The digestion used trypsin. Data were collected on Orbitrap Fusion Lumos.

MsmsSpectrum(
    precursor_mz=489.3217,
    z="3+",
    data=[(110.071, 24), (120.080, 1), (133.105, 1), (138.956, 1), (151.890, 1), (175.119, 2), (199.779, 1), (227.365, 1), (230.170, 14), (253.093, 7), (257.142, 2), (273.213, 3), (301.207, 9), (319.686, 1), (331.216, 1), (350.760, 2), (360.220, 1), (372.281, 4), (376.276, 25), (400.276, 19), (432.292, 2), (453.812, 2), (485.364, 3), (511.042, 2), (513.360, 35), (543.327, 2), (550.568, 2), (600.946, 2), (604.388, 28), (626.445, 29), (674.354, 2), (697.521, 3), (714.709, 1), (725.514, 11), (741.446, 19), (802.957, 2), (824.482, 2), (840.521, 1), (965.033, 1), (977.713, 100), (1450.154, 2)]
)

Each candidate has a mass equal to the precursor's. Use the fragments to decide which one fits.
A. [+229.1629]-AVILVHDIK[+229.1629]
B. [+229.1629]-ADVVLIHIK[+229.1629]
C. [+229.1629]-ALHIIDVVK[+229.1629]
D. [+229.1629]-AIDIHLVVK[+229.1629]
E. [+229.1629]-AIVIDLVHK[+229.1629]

It is A, [+229.1629]-AVILVHDIK[+229.1629].

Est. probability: 99%
Assigned peaks: 513.36: b3, 626.45: b4, 604.39: y3, 376.28: y1, 110.07: imm. H, 400.28: b2, 741.45: y4, 230.17: whole tag, 725.51: b5, 301.21: b1, 253.09: internal HD, 372.28: a2, 485.36: a3, 273.21: a1, 697.52: a5, 840.52: y5